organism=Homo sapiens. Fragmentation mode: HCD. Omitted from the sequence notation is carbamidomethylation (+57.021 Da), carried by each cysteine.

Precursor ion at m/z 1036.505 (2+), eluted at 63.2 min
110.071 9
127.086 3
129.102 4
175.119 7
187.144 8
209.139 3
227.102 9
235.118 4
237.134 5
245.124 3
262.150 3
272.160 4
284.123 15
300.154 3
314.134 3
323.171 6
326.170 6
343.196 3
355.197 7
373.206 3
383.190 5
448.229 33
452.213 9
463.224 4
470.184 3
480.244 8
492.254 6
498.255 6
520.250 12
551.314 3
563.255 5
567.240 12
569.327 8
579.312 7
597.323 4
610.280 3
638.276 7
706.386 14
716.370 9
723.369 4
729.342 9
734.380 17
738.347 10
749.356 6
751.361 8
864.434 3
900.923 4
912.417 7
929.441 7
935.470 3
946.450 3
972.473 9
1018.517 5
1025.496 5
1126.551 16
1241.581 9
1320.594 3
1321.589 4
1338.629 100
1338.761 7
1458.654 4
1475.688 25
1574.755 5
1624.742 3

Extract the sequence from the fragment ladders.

The precursor, m/z 1036.505 with charge state 2+, has neutral mass 2070.995 Da.

Start at 19.018 (water plus a proton) and follow the y series from the C-terminus:
y1 175.119: +156.101 = R
y2 262.150: +87.031 = S
y3 448.229: +186.079 = W
y4 563.255: +115.026 = D
y6 749.356: +186.101 = a gap that fits S + V (order open)
y7 912.417: +163.061 = Y
y8 1025.496: +113.079 = L/I
y9 1126.551: +101.055 = T
y10 1241.581: +115.030 = D
y11 1338.629: +97.048 = P
y12 1475.688: +137.059 = H
y13 1574.755: +99.067 = V
What is left from the last y ion to MH+: 497.25 = unidentified residues

b series, N-terminal end first, starting from the mass of a proton (1.007):
b 272.160: +271.153 = unidentified residues
b 498.255: +226.095 = a gap that fits E + P (order open)
b 597.323: +99.068 = V
b 734.380: +137.057 = H

Partial sequence: <gap 271.153><gap 226.095>VHPDTLY<gap 186.101>DWSR. I and L are not distinguished.

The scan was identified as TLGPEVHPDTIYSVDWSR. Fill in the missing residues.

The gap of 271.153 is TLG, calculated 271.153.
The gap of 226.095 is PE, calculated 226.095.
The gap of 186.101 is SV, calculated 186.100.
Whole peptide: calculated 2071.001 Da, measured 2070.995.

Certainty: almost certain, 99%
Peak annotations: imm(H) at 110.071 | y1 at 175.119 | a2 at 187.144 | internal VH-CO at 209.139 | internal PE at 227.102 | internal HP at 235.118 | internal VH at 237.134 | y2-NH3 at 245.124 | y2 at 262.150 | b3 at 272.160 | internal GPE at 284.123 | internal PDT at 314.134 | internal PEV at 326.170 | internal GPEV at 383.190 | y3 at 448.229 | b5-H2O at 480.244 | b5 at 498.255 | y4 at 563.255 | a6 at 569.327 | b6-H2O at 579.312 | b6 at 597.323 | a7 at 706.386 | b7-H2O at 716.370 | y12-H2O++ at 729.342 | b7 at 734.380 | y12++ at 738.347 | y6 at 749.356 | y15++ at 900.923 | y7 at 912.417 | y16++ at 929.441 | y8 at 1025.496 | y9 at 1126.551 | y10 at 1241.581 | y11 at 1338.629 | y12-NH3 at 1458.654 | y12 at 1475.688 | y13 at 1574.755